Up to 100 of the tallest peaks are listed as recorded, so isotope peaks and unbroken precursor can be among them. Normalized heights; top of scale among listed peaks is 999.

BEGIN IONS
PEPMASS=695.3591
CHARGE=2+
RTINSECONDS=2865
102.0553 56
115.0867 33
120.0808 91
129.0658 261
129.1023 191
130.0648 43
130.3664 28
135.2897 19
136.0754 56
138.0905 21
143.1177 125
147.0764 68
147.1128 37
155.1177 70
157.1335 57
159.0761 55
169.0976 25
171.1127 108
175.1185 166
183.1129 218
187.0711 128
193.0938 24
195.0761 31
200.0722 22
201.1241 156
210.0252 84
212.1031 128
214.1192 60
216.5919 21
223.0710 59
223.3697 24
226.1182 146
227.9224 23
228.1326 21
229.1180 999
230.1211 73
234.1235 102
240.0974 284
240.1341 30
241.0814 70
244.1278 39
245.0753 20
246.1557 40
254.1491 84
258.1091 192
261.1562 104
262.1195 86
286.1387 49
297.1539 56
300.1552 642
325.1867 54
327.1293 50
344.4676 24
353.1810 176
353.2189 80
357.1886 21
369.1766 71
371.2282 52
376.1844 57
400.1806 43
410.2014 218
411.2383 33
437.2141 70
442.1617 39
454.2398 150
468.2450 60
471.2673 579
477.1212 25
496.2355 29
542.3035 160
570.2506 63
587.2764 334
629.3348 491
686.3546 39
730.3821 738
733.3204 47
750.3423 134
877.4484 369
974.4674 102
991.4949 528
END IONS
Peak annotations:
- 175.1185: y1 +R
- 246.1557: y2 +A
- 471.2673: y4 +PQ
- 542.3035: y5 +A
- 629.3348: y6 +S
- 730.3821: y7 +T
- 877.4484: y8 +F
- 991.4949: y9 +N
- 229.1180: b2 +ID
- 300.1552: b3 +A
- 357.1886: y3-NH3
- 454.2398: y4-NH3
- 974.4674: y9-NH3
- 496.2355: b5-NH3
- 201.1241: a2
- 686.3546: precursor-H2O++
- 143.1177: int(AV-CO)
- 159.0761: int(SA)
- 169.0976: int(AP)
- 171.1127: int(AV)
- 187.0711: int(DA)
- 214.1192: int(VN)
- 226.1182: int(PQ)
- 234.1235: int(NF-CO)
- 262.1195: int(NF)
- 286.1387: int(DAV)
- 297.1539: int(APQ)
- 400.1806: int(DAVN)
- 120.0808: immonium F
- 230.1211: b2 iso1
Possible identities:
- IDAVNFTSAPQAR (confidence 99%)
Mods: none
Mass error: -0.8 ppm
Protein match: Uroporphyrinogen-III synthase HemD family protein (BG04_4864, A0A0B6ATX3)
Location: 190-202
Organism: Priestia megaterium
Precursor neutral mass: 1388.704 Da

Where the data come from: The analysed material came from Priestia megaterium NBRC 15308 = ATCC 14581. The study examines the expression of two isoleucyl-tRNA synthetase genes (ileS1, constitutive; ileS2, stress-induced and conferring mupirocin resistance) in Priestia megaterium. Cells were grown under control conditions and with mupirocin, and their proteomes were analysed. The sample: strain: NBRC 15308 (ATCC 14581). Proteolysis: trypsin. Instrument | Q Exactive.